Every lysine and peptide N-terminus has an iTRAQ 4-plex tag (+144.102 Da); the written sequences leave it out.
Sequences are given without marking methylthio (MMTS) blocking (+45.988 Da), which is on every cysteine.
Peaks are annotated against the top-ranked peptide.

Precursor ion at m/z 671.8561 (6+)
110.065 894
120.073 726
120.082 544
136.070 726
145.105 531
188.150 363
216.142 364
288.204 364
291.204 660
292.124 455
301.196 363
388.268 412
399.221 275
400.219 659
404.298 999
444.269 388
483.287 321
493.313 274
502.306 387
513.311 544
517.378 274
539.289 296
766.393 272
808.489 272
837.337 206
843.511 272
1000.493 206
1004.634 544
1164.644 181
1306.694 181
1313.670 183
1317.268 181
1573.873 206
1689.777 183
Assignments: 404.298 y2 +LK | 517.378 y3 +L | 808.489 y5 +YQ | 1004.634 y7 +PV | 1164.644 y18 2+ | 216.142 b1 +A | 513.311 b4 +PSI | 1313.670 b21 2+ | 188.150 a1 | 120.082 immonium F
Best match: APSIFQCDLLDHPAVAQLEKDPNNAPVYQLLK
Conf.: fairly confident
PTMs: only the fixed ones
Error: -4.7 ppm
Intensity explained: 31%
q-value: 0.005
Observed mass: 4025.093 Da

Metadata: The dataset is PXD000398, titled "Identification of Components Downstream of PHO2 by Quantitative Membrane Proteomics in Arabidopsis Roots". In terms of species, the sample is from Arabidopsis thaliana. The study searched for proteins downstream of the ubiquitin-conjugating enzyme PHO2 in Arabidopsis roots. It used iTRAQ-labelled quantitative membrane proteomics, comparing wild type and the pho2 mutant under two phosphate growth conditions, with SCX-fractionated replicate sets. Sample conditions: material: root; fraction: SCX fraction 48. Protein cleavage by trypsin. Instrument = TripleTOF 5600.